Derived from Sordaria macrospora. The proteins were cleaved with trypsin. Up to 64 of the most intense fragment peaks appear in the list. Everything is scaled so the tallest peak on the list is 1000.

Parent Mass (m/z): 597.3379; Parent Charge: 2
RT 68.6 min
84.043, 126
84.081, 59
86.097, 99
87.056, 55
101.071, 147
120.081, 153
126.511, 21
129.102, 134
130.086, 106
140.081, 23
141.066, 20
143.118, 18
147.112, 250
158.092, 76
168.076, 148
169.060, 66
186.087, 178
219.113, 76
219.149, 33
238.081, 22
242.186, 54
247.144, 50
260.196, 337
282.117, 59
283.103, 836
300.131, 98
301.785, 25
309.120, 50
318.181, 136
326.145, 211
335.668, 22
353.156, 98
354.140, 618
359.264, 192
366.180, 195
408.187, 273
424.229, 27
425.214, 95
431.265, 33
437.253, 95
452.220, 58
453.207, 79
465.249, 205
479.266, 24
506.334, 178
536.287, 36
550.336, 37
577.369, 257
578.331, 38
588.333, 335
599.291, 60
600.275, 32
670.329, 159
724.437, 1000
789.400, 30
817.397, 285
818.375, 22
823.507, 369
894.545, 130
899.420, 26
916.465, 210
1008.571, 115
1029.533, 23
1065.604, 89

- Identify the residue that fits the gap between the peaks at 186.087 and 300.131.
  The spacing of 114.044 matches asparagine (N), whose residue mass is 114.043.

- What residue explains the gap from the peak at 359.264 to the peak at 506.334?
  The distance between the peaks is 147.070, which fits the residue mass of phenylalanine (F), 147.068.

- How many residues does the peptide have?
  The peptide is 11 residues long.

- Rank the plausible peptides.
  QGNAVFAFVLK
Estimated probability: 0.99
Lower-ranked matches: none in contention

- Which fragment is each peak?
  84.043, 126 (imm(Q-NH3))
84.081, 59 (imm(K-NH3))
86.097, 99 (imm(L/I))
87.056, 55 (imm(N))
101.071, 147 (a1)
120.081, 153 (imm(F))
126.511, 21 (none)
129.102, 134 (y1-H2O)
130.086, 106 (y1-NH3)
140.081, 23 (none)
141.066, 20 (none)
143.118, 18 (none)
147.112, 250 (y1)
158.092, 76 (a2)
168.076, 148 (b2-H2O)
169.060, 66 (b2-NH3)
186.087, 178 (b2)
219.113, 76 (int. FA)
219.149, 33 (int. VF-CO)
238.081, 22 (none)
242.186, 54 (y2-H2O)
247.144, 50 (int. VF)
260.196, 337 (y2)
282.117, 59 (b3-H2O)
283.103, 836 (b3-NH3)
300.131, 98 (b3)
301.785, 25 (none)
309.120, 50 (none)
318.181, 136 (int. AVF)
326.145, 211 (none)
335.668, 22 (none)
353.156, 98 (b4-H2O)
354.140, 618 (b4-NH3)
359.264, 192 (y3)
366.180, 195 (int. FAF)
408.187, 273 (none)
424.229, 27 (none)
425.214, 95 (none)
431.265, 33 (int. AFVL)
437.253, 95 (none)
452.220, 58 (b5-H2O)
453.207, 79 (b5-NH3)
465.249, 205 (int. VFAF)
479.266, 24 (none)
506.334, 178 (y4)
536.287, 36 (none)
550.336, 37 (none)
577.369, 257 (y5)
578.331, 38 (none)
588.333, 335 (precursor-H2O++)
599.291, 60 (b6-H2O)
600.275, 32 (b6-NH3)
670.329, 159 (b7-H2O)
724.437, 1000 (y6)
789.400, 30 (none)
817.397, 285 (b8-H2O)
818.375, 22 (b8-NH3)
823.507, 369 (y7)
894.545, 130 (y8)
899.420, 26 (none)
916.465, 210 (b9-H2O)
1008.571, 115 (none)
1029.533, 23 (none)
1065.604, 89 (y10)

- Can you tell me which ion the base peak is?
  m/z 724.437: y6, the last 6 residues (FAFVLK), charge 1+.

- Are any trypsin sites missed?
  Count: 0.